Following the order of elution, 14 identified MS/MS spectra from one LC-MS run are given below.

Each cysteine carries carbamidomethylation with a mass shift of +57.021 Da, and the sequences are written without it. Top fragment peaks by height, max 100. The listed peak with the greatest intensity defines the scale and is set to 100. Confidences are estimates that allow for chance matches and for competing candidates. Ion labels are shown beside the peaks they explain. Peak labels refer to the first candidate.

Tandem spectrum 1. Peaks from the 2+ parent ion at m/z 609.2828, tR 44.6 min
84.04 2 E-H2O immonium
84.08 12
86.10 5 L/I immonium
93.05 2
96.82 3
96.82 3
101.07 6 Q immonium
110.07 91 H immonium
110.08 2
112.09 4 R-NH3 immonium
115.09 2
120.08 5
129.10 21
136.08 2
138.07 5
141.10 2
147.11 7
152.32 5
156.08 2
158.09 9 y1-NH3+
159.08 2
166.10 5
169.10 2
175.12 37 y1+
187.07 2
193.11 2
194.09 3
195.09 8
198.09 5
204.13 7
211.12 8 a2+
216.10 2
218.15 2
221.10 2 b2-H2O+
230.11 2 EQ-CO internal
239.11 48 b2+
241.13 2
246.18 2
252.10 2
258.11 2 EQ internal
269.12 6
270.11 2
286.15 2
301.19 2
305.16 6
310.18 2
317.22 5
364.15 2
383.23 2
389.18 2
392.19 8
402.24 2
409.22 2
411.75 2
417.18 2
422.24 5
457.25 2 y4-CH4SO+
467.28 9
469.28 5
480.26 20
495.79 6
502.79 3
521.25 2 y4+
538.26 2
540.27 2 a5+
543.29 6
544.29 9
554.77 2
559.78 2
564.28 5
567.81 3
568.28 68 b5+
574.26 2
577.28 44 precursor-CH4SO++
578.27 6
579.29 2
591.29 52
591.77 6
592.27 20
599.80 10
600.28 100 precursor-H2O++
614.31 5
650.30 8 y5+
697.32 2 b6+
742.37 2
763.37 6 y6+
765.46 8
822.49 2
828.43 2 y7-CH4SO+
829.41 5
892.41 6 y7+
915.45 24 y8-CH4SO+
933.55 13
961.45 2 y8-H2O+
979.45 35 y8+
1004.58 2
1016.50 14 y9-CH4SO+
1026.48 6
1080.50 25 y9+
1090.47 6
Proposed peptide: HTSEIEQM(ox)AR (0.99)
Molecular formula: C48H80N16O19S
Calculated monoisotopic mass: 1216.5506 Da
Order taken from the database: Q7-A9

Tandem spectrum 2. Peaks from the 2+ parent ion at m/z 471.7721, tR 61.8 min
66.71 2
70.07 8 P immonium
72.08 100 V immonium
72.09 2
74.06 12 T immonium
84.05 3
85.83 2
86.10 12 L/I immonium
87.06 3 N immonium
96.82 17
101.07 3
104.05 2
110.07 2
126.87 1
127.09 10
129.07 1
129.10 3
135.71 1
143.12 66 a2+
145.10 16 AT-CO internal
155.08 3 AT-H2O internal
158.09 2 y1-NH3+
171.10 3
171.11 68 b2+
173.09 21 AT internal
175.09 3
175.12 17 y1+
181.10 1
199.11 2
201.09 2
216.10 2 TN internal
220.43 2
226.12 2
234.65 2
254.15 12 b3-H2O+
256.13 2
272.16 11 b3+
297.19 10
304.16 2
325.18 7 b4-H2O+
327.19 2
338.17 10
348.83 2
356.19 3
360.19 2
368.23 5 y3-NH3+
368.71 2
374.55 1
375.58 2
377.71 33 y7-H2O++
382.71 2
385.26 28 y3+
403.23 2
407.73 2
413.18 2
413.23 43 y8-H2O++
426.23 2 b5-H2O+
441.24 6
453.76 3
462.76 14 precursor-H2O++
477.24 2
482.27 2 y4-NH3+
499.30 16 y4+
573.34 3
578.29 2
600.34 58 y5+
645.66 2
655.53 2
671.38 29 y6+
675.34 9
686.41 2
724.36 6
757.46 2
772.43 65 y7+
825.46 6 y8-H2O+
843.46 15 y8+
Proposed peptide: VATATNPLR (0.99)
Molecular formula: C40H71N13O13
Calculated monoisotopic mass: 941.5294 Da
Order taken from the database: P7-L8

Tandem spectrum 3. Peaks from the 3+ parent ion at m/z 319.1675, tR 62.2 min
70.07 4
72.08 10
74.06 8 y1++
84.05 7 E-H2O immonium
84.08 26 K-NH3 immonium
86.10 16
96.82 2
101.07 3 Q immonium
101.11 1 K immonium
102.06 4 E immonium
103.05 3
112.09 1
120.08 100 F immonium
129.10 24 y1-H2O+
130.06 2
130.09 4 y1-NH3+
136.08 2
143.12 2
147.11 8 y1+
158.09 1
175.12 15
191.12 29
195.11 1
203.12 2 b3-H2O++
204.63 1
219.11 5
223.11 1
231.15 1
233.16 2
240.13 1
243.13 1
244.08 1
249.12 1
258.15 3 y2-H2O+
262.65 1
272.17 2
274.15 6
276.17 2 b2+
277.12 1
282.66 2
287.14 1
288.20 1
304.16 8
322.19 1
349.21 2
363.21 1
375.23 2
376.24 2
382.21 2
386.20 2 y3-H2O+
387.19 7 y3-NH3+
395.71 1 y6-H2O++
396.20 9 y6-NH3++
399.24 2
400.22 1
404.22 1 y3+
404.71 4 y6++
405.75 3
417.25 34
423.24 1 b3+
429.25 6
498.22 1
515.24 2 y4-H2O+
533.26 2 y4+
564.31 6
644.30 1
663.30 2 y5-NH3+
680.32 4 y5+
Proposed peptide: FKFEQEK (0.99)
Molecular formula: C45H66N10O13
Calculated monoisotopic mass: 954.4811 Da
Order taken from the database: Q5-E6

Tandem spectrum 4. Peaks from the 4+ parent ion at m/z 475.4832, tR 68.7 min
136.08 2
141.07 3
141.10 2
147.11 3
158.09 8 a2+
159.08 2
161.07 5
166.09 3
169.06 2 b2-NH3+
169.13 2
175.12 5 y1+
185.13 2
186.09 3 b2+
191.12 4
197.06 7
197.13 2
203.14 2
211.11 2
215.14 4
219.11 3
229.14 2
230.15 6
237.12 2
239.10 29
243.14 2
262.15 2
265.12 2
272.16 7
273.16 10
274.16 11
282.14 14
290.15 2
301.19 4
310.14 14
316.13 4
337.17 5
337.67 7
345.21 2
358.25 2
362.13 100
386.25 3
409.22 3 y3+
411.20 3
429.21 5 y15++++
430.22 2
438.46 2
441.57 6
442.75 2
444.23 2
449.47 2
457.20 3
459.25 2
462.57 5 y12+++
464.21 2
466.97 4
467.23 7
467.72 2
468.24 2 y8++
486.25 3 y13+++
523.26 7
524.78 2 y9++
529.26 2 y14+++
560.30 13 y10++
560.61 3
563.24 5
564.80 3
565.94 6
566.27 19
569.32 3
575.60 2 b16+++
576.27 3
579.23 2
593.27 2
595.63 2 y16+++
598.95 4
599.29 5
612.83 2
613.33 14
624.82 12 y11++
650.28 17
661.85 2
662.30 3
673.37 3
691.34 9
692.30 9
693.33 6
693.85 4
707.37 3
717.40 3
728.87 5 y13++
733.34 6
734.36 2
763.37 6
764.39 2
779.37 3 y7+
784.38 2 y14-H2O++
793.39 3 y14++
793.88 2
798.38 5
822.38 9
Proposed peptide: NAQEAHEAIRPSGESFR (0.90)
Molecular formula: C79H123N27O28
Calculated monoisotopic mass: 1897.9031 Da
Order taken from the database: P11-E14, S15-F16

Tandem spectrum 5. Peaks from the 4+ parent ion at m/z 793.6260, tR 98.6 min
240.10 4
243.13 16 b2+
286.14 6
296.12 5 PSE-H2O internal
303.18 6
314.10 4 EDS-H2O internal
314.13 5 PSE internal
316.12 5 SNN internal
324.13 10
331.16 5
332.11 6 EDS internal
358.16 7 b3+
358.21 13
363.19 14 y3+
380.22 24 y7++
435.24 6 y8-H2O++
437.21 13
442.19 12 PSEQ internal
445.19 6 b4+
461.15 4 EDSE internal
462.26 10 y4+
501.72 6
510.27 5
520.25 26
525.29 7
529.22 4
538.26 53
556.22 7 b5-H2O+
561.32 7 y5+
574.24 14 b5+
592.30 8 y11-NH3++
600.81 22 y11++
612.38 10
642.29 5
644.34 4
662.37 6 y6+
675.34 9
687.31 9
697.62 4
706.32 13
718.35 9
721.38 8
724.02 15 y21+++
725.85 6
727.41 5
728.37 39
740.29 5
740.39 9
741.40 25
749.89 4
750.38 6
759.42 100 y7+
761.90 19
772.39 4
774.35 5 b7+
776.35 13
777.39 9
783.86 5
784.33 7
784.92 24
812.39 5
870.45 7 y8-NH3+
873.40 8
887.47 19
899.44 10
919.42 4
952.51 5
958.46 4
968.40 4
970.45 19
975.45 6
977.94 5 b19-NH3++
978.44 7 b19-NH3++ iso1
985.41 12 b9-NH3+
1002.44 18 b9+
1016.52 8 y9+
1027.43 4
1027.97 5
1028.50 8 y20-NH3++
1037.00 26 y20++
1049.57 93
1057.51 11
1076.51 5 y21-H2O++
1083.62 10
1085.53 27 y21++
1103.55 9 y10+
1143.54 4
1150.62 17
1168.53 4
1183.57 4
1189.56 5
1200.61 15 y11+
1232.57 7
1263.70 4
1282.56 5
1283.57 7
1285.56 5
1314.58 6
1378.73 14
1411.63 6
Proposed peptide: IEDSEISNNPPGSTKEDASPSEQPTVVSEK (0.99)
Molecular formula: C131H211N35O56
Calculated monoisotopic mass: 3170.4739 Da
Order taken from the database: I1-E2, I6-S7, P11-S19, E22-Q23, S28-K30
Probable co-eluting peptide: HADLTPPGADQPIVR, 2+, precursor 793.92. Ions: b3+ 324.13, b4+ 437.21, b5+ 538.26, y5+ 612.38, y6+ 727.41, b10+ 975.45, y10+ 1049.57, y11+ 1150.62, y12+ 1263.70, y13+ 1378.73

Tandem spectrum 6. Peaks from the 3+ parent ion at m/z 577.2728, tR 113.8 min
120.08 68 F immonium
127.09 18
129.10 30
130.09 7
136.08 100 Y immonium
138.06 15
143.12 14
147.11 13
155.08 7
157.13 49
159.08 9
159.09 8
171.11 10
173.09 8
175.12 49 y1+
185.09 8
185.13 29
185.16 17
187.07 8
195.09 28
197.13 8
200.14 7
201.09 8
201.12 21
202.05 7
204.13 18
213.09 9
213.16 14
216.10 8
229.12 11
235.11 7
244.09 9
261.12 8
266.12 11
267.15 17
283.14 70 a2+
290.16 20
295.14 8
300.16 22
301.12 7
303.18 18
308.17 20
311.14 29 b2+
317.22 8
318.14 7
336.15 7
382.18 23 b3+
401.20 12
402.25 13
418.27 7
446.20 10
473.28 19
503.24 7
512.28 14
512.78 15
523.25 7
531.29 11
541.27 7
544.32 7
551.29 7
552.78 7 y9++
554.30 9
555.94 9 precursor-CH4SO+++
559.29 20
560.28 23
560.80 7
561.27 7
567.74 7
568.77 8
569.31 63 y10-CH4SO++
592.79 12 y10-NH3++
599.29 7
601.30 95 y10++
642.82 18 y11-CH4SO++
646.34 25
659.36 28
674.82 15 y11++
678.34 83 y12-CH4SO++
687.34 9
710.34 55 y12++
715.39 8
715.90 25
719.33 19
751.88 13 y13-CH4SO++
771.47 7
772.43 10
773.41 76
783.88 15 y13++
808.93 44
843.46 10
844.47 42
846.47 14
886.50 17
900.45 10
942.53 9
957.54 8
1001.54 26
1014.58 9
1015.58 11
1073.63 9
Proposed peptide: YFAM(ox)PPM(ox)SLEEARR (0.99)
Molecular formula: C75H116N20O23S2
Calculated monoisotopic mass: 1728.7964 Da
Order taken from the database: P6-R13

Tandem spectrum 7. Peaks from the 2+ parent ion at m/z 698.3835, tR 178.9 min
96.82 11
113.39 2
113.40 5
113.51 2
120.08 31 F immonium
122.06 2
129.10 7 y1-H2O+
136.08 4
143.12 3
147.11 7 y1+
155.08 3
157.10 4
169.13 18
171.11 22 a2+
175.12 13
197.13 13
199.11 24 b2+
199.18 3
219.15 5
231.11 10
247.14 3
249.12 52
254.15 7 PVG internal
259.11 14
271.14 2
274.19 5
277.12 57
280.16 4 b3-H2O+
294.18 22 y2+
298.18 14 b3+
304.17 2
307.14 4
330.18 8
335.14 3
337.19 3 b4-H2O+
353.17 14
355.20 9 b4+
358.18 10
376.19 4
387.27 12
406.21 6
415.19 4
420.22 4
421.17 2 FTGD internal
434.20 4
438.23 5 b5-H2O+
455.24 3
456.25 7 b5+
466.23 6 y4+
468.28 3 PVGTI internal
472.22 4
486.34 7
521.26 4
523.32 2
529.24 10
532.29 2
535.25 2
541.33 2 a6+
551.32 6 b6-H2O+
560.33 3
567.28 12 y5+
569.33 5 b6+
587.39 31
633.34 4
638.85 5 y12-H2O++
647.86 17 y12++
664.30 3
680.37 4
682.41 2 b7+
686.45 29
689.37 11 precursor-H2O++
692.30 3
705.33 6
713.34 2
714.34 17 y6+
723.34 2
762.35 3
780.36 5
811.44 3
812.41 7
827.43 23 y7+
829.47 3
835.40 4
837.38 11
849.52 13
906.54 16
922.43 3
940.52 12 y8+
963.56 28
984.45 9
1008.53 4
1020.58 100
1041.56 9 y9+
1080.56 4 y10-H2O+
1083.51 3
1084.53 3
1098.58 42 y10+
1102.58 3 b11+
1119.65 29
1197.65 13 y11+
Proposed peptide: TPVGTIIFTGDFK (0.90)
Molecular formula: C66H102N14O19
Calculated monoisotopic mass: 1394.7446 Da
Order taken from the database: G10-D11

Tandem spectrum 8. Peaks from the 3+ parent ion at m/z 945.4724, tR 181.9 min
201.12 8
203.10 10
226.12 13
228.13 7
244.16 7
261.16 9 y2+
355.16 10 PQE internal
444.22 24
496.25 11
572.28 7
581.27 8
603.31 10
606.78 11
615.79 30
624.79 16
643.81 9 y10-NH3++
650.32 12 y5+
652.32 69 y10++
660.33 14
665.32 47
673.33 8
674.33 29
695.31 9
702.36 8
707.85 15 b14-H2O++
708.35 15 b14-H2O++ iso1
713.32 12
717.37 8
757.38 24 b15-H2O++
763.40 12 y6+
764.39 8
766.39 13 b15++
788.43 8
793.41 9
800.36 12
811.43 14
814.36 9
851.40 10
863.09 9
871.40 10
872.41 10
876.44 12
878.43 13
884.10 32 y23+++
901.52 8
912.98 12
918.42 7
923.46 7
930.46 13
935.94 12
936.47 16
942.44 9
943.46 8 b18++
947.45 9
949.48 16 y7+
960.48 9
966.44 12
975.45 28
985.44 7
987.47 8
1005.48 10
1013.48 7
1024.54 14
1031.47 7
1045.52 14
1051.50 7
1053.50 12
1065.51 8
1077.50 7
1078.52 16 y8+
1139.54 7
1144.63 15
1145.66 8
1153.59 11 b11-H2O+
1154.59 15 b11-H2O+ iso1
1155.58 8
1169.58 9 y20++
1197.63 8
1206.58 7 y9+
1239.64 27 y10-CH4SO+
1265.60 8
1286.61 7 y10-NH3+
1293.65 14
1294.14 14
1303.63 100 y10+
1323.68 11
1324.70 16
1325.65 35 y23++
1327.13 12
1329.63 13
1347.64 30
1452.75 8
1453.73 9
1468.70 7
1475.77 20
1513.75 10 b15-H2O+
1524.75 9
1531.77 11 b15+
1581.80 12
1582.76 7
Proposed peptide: AIPNTHLVMHGSSSVPQEWLEM(ox)INK (0.90)
Molecular formula: C124H196N34O38S2
Calculated monoisotopic mass: 2833.3891 Da
Order taken from the database: A1-I2, P3-T5, H6-V15, E21-I23, N24-K25

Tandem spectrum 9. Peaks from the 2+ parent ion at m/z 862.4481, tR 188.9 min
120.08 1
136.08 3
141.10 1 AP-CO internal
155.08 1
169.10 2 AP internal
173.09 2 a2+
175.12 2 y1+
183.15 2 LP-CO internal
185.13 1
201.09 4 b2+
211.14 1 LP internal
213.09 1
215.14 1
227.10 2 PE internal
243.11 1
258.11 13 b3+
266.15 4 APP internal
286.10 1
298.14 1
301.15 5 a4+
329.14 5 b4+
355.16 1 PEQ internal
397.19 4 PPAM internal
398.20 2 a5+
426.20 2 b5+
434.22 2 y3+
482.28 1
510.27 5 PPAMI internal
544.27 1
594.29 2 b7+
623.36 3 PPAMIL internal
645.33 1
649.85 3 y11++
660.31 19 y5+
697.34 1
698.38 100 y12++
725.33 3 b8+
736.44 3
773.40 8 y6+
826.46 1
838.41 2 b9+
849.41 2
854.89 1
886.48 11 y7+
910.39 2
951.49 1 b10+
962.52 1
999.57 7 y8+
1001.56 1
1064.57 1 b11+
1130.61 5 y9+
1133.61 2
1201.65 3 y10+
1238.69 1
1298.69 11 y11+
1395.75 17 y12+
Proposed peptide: AEGAPPAMILLPEQMR (0.99)
Molecular formula: C75H126N20O22S2
Calculated monoisotopic mass: 1722.8797 Da
Order taken from the database: A1-E2, P12-E13, Q14-M15

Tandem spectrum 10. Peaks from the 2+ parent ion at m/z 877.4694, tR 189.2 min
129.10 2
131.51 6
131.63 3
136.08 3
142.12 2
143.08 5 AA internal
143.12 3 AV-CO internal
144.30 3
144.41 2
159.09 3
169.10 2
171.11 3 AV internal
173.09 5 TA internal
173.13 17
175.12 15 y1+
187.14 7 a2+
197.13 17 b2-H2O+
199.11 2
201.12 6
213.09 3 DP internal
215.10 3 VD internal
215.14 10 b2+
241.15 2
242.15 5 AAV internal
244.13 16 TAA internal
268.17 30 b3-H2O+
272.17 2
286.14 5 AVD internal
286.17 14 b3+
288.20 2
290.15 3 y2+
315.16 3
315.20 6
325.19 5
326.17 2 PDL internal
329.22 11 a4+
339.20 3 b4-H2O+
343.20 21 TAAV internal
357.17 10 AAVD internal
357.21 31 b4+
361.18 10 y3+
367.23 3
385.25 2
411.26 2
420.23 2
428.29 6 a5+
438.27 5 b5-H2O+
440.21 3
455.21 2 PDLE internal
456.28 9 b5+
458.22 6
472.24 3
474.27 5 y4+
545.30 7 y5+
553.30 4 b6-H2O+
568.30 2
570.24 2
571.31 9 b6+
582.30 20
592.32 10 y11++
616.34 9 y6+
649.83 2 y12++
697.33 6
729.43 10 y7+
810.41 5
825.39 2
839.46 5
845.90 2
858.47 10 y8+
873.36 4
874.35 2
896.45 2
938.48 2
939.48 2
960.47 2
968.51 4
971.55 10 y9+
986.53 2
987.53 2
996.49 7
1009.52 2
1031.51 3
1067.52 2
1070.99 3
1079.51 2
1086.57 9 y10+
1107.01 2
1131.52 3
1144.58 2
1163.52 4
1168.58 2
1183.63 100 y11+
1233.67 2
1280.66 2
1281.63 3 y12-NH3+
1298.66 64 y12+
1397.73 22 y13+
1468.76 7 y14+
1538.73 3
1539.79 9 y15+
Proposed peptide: ITAAVDPDLELAAIADR (0.99)
Molecular formula: C76H128N20O27
Calculated monoisotopic mass: 1752.9258 Da
Order taken from the database: I1-T2

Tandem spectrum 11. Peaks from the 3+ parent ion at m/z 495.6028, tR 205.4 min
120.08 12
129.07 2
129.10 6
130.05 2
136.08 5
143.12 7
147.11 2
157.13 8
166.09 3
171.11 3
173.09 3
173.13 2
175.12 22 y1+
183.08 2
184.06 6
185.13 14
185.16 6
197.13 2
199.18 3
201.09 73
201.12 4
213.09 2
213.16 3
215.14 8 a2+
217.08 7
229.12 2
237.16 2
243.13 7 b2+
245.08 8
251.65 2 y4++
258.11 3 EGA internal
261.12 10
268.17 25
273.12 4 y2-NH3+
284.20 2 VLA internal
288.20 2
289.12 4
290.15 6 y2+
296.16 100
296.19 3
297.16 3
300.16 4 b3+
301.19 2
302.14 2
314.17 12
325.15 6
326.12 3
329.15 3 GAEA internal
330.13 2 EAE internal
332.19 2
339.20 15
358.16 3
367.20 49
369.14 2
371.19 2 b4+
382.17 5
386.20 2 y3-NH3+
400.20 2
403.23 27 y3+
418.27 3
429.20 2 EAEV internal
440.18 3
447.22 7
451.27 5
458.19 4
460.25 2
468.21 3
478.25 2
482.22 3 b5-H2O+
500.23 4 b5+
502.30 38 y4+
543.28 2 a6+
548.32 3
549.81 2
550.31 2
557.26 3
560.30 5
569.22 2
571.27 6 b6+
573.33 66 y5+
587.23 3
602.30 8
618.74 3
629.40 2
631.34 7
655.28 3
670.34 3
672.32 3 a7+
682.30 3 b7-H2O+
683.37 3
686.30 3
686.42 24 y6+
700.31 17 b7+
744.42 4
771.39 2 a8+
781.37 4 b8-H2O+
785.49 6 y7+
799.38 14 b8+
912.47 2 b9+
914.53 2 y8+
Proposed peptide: LEGAEAEVLAVIDR (0.99)
Molecular formula: C64H109N17O23
Calculated monoisotopic mass: 1483.7882 Da
Order taken from the database: L1-E2

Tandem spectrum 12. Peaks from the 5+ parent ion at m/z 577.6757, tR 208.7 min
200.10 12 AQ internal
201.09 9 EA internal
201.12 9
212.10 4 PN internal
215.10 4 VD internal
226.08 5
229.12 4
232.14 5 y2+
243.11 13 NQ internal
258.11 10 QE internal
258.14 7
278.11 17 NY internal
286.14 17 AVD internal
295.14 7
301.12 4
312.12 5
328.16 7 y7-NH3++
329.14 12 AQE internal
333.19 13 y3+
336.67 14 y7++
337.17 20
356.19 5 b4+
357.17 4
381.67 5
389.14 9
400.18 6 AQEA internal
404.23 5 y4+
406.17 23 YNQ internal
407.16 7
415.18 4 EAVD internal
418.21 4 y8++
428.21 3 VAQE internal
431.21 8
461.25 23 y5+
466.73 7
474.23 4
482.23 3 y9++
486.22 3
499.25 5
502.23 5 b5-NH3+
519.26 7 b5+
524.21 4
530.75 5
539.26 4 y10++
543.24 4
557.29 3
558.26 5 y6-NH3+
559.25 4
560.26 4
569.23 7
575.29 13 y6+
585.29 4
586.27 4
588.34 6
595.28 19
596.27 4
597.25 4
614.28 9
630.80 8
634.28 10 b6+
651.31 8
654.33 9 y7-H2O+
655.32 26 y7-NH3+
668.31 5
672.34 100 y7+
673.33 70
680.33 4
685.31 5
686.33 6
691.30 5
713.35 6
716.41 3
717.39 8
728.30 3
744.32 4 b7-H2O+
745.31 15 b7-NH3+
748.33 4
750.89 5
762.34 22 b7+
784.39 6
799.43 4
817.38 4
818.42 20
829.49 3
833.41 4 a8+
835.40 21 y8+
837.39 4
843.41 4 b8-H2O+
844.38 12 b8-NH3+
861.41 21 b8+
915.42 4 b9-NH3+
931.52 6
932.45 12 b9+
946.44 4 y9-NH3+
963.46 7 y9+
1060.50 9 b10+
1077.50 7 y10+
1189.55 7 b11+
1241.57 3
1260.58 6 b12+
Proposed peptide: LAGNYDQVAQEAVDAVYNQYPNGATGR (0.99)
Molecular formula: C124H186N36O44
Calculated monoisotopic mass: 2883.3424 Da
Order taken from the database: L1-N4, V13-Y17, G26-R27

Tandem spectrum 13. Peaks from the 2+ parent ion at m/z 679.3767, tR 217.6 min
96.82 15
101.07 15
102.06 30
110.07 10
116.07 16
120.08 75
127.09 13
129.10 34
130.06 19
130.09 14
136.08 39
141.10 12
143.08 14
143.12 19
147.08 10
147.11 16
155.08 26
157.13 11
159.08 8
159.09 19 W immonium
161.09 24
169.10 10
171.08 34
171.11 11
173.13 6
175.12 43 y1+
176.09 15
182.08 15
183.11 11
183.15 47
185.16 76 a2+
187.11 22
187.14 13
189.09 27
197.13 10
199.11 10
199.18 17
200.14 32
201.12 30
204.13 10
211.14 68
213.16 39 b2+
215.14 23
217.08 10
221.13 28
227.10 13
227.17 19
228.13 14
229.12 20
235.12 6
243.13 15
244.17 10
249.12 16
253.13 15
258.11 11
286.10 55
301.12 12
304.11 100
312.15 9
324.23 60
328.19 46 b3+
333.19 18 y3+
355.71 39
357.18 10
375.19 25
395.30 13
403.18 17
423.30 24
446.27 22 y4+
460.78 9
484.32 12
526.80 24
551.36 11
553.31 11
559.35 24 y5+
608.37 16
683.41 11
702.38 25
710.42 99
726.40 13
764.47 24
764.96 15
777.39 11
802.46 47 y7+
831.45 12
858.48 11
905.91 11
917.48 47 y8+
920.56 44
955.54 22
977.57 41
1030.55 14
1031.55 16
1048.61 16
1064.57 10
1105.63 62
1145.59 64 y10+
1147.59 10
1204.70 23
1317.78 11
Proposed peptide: VLDLDGWLLASR (0.99)
Molecular formula: C62H100N16O18
Calculated monoisotopic mass: 1356.7402 Da
Order taken from the database: V1-L2, G6-W7, A10-S11

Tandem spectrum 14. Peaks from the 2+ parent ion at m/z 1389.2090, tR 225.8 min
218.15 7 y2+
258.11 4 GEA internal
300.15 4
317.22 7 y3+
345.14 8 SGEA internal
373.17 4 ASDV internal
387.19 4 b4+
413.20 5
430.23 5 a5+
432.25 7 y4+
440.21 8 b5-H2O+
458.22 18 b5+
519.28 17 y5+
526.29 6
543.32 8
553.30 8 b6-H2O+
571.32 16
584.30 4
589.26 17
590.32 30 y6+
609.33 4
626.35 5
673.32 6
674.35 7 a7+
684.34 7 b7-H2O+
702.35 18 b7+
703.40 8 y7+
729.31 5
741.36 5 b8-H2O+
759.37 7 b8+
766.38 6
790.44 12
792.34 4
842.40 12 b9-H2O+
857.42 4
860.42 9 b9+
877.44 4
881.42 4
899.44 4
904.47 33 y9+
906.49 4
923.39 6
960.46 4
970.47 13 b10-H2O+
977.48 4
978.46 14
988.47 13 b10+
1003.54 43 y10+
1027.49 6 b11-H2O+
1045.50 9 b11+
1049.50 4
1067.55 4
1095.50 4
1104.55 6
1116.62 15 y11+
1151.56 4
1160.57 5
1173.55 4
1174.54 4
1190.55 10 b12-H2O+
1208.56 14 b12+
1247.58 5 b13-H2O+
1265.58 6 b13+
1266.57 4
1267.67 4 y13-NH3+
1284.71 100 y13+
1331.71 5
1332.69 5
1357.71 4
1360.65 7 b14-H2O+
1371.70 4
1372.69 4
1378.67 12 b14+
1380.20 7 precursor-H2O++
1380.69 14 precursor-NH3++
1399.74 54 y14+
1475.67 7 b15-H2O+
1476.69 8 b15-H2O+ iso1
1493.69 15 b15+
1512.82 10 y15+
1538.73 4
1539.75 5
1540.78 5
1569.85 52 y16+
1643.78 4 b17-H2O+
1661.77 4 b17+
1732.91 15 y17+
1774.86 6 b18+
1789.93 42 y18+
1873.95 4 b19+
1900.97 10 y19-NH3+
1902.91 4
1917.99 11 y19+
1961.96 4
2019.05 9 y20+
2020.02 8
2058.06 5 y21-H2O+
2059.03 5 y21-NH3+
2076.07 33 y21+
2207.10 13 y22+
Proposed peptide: LSGEALMGTQGYGIDPAIVNSIASDVAK (0.99)
Molecular formula: C120H197N31O42S
Calculated monoisotopic mass: 2776.3953 Da
Order taken from the database: L1-E4, P16-A17, N20-S21, A27-K28

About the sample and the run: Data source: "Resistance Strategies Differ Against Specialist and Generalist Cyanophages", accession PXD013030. The sample was digested using trypsin. MS/MS on Q Exactive, fragmentation by HCD.